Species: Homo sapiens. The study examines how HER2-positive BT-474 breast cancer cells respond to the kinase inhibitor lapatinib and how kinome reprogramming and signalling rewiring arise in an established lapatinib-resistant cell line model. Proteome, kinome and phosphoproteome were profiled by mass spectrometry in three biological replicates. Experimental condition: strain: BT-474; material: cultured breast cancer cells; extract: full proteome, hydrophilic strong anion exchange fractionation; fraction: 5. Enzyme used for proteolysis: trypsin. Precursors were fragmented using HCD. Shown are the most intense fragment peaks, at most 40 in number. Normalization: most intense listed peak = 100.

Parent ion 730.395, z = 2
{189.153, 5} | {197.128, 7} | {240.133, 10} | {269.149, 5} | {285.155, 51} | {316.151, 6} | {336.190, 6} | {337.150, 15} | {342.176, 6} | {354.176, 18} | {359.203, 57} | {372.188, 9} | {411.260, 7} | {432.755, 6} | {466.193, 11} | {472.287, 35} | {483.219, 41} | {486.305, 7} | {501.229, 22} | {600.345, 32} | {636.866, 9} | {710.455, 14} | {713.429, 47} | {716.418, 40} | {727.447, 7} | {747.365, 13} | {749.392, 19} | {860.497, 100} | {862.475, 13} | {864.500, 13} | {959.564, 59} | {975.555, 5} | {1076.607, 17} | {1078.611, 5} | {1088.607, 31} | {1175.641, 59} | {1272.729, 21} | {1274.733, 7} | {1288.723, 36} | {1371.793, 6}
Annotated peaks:
359.203	y3
472.287	y4
600.345	y5
713.429	y6
860.497	y7
959.564	y8
1088.607	y9
1175.641	y10
1288.723	y11
285.155	b2
372.188	b3
501.229	b4
747.365	b6
342.176	y3-17
354.176	b3-18
483.219	b4-18
316.151	internal SEV
Likeliest peptide: (carb)-QLSEVFIQLPSR
Est. probability: 0.99
Mods: carbamylation on the N-terminus; Cleavages seen: 9 of 11; Measured neutral mass: 1458.775 Da